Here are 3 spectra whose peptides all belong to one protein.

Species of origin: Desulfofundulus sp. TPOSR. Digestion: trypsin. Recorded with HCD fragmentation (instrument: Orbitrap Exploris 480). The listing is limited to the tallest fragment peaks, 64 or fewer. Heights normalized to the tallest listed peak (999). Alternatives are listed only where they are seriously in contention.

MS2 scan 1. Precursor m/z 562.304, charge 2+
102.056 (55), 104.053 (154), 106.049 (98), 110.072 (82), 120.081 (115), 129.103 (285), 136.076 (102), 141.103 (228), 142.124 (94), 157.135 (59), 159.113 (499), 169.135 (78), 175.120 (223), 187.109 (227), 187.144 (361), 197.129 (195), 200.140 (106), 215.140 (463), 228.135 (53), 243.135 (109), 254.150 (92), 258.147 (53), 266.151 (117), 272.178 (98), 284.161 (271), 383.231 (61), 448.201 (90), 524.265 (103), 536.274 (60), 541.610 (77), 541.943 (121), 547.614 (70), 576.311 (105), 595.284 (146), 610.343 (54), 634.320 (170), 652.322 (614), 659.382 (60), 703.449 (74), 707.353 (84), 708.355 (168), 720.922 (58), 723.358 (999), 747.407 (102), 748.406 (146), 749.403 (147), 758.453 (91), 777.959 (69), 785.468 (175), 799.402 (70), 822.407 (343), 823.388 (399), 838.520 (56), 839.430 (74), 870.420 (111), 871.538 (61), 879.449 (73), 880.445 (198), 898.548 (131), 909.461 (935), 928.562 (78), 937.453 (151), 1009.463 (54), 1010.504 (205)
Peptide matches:
1) LTSVAGAYWR [90%]
Fragment matches: 175.120 (y1), 524.265 (y3), 652.322 (y5), 723.358 (y6), 909.461 (y8), 1010.504 (y9), 215.140 (b2), 197.129 (b2-H2O), 284.161 (b3-H2O), 383.231 (b4-H2O), 187.144 (a2), 159.113 (int(SV-CO)), 187.109 (int(SV)), 228.135 (int(VAG)), 258.147 (int(SVA)), 136.076 (immonium Y)

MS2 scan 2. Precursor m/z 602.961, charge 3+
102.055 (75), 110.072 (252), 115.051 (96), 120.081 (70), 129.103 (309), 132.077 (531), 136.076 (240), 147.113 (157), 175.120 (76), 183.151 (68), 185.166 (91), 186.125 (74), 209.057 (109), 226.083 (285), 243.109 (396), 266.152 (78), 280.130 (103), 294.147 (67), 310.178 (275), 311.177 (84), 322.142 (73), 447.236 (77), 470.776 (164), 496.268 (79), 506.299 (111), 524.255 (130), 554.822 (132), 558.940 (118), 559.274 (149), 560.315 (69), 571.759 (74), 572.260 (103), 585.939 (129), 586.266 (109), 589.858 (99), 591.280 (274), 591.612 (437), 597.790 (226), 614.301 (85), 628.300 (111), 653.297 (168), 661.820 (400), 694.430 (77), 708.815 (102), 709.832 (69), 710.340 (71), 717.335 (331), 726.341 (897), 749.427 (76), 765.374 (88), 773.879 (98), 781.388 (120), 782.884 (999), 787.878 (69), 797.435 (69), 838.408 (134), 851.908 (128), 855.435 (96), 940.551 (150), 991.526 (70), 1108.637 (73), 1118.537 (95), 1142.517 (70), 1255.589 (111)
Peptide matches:
1) NQLEQFWREEHYK [99%]
Fragment matches: 147.113 (y1), 310.178 (y2), 447.236 (y3), 524.255 (y7^2), 597.790 (y8^2), 661.820 (y9^2), 726.341 (y10^2), 782.884 (y11^2), 243.109 (b2), 129.103 (y1-H2O), 280.130 (y4-NH3^2), 717.335 (y10-H2O^2), 773.879 (y11-H2O^2), 226.083 (b2-NH3), 102.055 (immonium E), 110.072 (immonium H), 120.081 (immonium F), 136.076 (immonium Y)

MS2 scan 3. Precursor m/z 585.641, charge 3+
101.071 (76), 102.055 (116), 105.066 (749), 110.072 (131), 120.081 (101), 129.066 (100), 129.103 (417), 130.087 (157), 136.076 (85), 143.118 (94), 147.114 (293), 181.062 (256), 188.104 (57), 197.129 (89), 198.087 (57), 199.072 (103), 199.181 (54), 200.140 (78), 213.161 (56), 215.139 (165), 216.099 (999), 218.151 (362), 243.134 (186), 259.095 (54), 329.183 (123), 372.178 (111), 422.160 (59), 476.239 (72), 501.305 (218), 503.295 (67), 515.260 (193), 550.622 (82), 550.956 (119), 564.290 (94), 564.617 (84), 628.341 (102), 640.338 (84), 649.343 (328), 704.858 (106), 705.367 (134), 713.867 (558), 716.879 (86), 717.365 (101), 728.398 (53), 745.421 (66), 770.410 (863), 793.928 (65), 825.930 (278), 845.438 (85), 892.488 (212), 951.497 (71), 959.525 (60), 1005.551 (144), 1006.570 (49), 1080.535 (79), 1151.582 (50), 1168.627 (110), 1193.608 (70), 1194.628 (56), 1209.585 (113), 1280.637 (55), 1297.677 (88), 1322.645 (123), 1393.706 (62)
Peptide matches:
1) SQLEEYLFRIEEAK [99%]
Fragment matches: 147.114 (y1), 218.151 (y2), 476.239 (y4), 745.421 (y6), 892.488 (y7), 503.295 (y8^2), 1168.627 (y9), 1297.677 (y10), 649.343 (y10^2), 713.867 (y11^2), 770.410 (y12^2), 216.099 (b2), 329.183 (b3), 640.338 (b10^2), 704.858 (b11^2), 129.103 (y1-H2O), 130.087 (y1-NH3), 200.140 (y2-H2O), 728.398 (y6-NH3), 1280.637 (y10-NH3), 825.930 (y13-NH3^2), 198.087 (b2-H2O), 199.072 (b2-NH3), 188.104 (a2), 215.139 (int(LE-CO)), 243.134 (int(LE)), 259.095 (int(EE)), 372.178 (int(LEE)), 422.160 (int(EEY)), 101.071 (immonium Q), 102.055 (immonium E), 120.081 (immonium F), 136.076 (immonium Y)

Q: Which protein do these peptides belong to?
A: Threonine--tRNA ligase (thrS, A0A1M6F7E6, Desulfofundulus thermosubterraneus).

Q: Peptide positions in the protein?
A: LTSVAGAYWR (197-206), SQLEEYLFRIEEAK (226-239), NQLEQFWREEHYK (274-286).

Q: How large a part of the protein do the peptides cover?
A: They account for 37 of the protein's 636 residues (6%).